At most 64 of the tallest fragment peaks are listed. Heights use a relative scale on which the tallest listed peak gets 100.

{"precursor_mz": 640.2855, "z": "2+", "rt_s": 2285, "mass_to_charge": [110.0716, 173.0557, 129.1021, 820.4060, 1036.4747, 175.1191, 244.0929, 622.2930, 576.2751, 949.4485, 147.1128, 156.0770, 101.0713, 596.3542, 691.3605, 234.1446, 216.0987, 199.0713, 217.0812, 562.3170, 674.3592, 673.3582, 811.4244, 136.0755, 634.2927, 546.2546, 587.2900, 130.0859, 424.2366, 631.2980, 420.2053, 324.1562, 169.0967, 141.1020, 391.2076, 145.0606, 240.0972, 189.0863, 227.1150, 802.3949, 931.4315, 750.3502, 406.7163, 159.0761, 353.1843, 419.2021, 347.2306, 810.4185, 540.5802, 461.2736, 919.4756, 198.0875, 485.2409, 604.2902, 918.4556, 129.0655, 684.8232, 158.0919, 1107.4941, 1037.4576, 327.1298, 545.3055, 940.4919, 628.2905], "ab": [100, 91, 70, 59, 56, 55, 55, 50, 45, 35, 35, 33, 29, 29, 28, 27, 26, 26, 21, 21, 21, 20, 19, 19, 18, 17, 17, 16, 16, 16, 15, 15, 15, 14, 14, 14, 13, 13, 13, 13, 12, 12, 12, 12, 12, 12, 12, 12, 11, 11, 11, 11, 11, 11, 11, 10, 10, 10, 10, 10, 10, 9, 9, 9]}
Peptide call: DGASEEETNLSK
ID confidence: high
Other possibilities: none in contention
Mass error: -0.9 ppm; Share of listed intensity explained: 41%; Organism: Mus musculus; Order taken from the database: D1-G2
What each peak is:
y(1)-H2O 129.1021
y(1)-NH3 130.0859
a(2) 145.0606
y(1) 147.1128
b(2) 173.0557
a(3) 216.0987
y(2) 234.1446
b(3) 244.0929
y(3) 347.2306
y(4) 461.2736
y(5) 562.3170
y(6)-H2O 673.3582
y(6) 691.3605
y(7)-H2O 802.3949
y(7) 820.4060
y(8)-H2O 931.4315
y(8) 949.4485
y(9) 1036.4747

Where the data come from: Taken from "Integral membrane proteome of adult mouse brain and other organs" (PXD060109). The sample analysed here came from Mus musculus. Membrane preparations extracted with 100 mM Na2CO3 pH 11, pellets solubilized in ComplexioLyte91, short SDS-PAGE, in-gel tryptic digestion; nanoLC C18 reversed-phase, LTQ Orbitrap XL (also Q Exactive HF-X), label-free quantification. Sample conditions: genotype: wild type; material: intestine; extract: integral membrane fraction (carbonate-extracted); time: adult. Protein digestion was performed with trypsin.